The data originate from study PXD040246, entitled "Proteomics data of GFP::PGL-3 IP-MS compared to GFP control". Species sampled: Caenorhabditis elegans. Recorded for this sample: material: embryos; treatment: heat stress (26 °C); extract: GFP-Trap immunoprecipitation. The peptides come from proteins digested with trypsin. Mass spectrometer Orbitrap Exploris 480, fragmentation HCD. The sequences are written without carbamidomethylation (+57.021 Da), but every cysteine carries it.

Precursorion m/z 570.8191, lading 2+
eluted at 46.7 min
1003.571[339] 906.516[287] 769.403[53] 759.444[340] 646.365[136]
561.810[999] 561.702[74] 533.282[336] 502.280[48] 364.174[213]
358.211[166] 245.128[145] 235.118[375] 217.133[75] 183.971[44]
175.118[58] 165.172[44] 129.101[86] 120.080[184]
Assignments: F immonium (120.080), y1 (175.118), internal PF-CO (217.133), b2 (235.118), internal PF (245.128), internal PFL (358.211), b3-H2O (364.174), y5 (533.282), p-H2O++ (561.810), y6 (646.365), y7 (759.444), y8 (906.516), y9 (1003.571)
Interpretation: HPFLLPFGGR
Posterior probability: 99%
Calculated mass: 1139.6240 Da
Error: -0.3 ppm
Intensity explained: 91%
Bond coverage: 6 of 9
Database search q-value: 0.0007
Organism: Caenorhabditis elegans
Residues whose order the peaks leave open: P6-G9